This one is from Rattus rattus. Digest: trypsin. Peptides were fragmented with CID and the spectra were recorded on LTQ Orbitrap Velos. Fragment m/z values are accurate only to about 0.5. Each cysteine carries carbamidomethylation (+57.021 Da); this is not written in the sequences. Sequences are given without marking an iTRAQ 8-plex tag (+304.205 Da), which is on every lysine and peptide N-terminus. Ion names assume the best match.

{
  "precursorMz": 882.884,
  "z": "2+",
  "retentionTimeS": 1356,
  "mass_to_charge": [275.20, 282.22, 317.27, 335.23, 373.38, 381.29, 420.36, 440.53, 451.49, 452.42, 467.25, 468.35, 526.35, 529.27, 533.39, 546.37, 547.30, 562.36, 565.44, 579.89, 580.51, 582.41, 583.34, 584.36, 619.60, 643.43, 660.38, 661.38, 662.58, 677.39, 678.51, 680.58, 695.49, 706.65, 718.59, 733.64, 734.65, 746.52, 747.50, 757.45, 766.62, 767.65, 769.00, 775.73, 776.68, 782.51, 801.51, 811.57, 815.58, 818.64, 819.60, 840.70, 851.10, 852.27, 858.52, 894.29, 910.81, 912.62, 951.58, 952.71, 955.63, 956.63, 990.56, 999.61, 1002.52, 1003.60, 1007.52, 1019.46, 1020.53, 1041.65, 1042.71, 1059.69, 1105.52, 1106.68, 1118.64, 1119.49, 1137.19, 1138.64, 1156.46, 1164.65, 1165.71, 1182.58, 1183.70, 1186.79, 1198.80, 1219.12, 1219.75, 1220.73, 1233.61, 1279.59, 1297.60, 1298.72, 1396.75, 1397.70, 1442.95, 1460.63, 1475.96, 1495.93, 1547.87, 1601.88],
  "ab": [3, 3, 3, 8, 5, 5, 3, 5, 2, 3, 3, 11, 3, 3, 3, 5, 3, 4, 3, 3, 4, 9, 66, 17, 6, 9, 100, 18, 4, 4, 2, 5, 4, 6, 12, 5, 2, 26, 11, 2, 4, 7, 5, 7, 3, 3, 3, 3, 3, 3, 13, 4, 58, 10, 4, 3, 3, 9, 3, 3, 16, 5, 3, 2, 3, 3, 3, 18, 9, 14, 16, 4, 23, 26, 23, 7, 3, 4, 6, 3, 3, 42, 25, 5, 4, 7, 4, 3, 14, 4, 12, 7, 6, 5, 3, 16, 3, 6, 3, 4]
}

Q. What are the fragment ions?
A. [(335.23, "y2+ +CR"), (546.37, "y4+ +PN"), (660.38, "y5+ +N"), (1019.46, "y8+ +PM(+15.99)D"), (1182.58, "y9+ +Y"), (1297.60, "y10+ +D"), (468.35, "b1+ +Y"), (583.34, "b2+ +D"), (746.52, "b3+ +Y"), (990.56, "b5+ +PM(+15.99)"), (1105.52, "b6+ +D"), (1219.75, "b7+ +N"), (317.27, "y2-H2O+"), (529.27, "y4-NH3+"), (643.43, "y5-NH3+"), (757.45, "y6-H2O+"), (1002.52, "y8-NH3+"), (1279.59, "y10-H2O+"), (565.44, "b2-H2O+"), (718.59, "a3+"), (815.58, "a4+"), (584.36, "b2+ isotope"), (661.38, "y5+ isotope"), (747.50, "b3+ isotope"), (1020.53, "y8+ isotope"), (1183.70, "y9+ isotope"), (1220.73, "b7+ isotope")]

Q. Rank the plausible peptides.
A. YDYPM(+15.99)DNPNCR (secure)

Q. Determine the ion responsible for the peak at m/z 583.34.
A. The peak at m/z 583.34 comes from b2+, that is, the first 2 residues (YD), charge 1+.